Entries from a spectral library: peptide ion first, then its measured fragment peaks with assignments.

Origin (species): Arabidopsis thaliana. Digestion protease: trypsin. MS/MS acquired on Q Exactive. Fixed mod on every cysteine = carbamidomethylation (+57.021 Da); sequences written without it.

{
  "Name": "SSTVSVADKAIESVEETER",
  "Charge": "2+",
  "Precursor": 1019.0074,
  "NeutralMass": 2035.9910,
  "peakList": {"426.197": 9, "525.273": 8, "645.830": [3, "y(11)++"], "663.296": [4, "y(5)"], "738.868": [3, "y(13)++"], "762.366": [4, "y(6)"], "788.392": [6, "y(14)++"], "831.915": [14, "y(15)++"], "849.399": [10, "y(7)"], "881.444": [8, "y(16)++"], "928.482": [3, "b(10)-H2O"], "931.981": [3, "y(17)++"], "946.486": [6, "b(10)"], "947.807": 3, "978.437": [15, "y(8)"], "1010.002": [18, "precursor-H2O++"], "1059.579": [5, "b(11)"], "1091.522": [33, "y(9)"], "1162.564": [58, "y(10)"], "1290.659": [38, "y(11)"], "1405.684": [55, "y(12)"], "1476.719": [100, "y(13)"], "1575.791": [30, "y(14)"], "1662.828": [74, "y(15)"]}
}
Confidence: confident, 99%